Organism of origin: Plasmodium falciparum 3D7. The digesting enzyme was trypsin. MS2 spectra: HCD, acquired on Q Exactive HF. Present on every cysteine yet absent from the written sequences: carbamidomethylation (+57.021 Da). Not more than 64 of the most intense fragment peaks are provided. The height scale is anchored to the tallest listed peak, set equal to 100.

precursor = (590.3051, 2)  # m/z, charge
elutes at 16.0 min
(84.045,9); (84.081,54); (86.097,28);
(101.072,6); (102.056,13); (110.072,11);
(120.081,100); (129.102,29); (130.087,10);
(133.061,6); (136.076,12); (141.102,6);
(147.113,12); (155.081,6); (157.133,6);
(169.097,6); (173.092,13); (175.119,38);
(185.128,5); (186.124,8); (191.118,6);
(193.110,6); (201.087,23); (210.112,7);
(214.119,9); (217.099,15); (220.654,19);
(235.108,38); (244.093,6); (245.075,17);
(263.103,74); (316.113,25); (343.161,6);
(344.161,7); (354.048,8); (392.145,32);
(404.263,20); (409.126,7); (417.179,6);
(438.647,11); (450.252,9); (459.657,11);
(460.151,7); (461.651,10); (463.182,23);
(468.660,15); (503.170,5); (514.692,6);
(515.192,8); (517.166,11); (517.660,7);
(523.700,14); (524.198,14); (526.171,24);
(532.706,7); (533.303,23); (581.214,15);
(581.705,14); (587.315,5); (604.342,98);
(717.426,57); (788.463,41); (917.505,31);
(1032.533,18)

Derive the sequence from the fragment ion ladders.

Precursor record: m/z 590.3051 | charge 2+ | neutral mass 1178.596 Da.

The y ladder begins at 19.018 (water plus a proton) and is read from the C-terminus:
y1 175.119: +156.101 = R
y3 404.263: +229.144 = a gap that fits K + T (order open)
y4 533.303: +129.040 = E
y5 604.342: +71.039 = A
y6 717.426: +113.084 = L/I
y7 788.463: +71.037 = A
y8 917.505: +129.042 = E
y9 1032.533: +115.028 = D
Last y ion to whole peptide (MH+): 147.07 = F

From the N-terminus, the b series, with one proton (1.007) as its origin:
b2 263.103: +262.096 = a gap that fits D + F, or M + M (order open)
b3 392.145: +129.042 = E
b4 463.182: +71.037 = A

What the steps support is FDEALAE[229.144]R; they leave the rest open. L is written for L/I.

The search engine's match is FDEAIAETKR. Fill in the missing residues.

The gap of 229.144 is TK, calculated 229.143.
The whole peptide comes to 1178.593 Da, against 1178.596 measured.

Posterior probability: 99%
Assignments: 175.119 [y1 +R] | 404.263 [y3 +TK] | 533.303 [y4 +E] | 604.342 [y5 +A] | 717.426 [y6 +I] | 788.463 [y7 +A] | 917.505 [y8 +E] | 1032.533 [y9 +D] | 263.103 [b2 +FD] | 392.145 [b3 +E] | 463.182 [b4 +A] | 587.315 [y5-NH3] | 450.252 [y8-H2O 2+] | 235.108 [a2] | 157.133 [int AI-CO] | 173.092 [int EA-CO] | 185.128 [int AI] | 201.087 [int EA] | 245.075 [int DE] | 316.113 [int DEA] | 84.045 [Imm-E-H2O] | 84.081 [Imm-K-NH3] | 86.097 [Imm-L/I] | 102.056 [Imm-E] | 120.081 [Imm-F]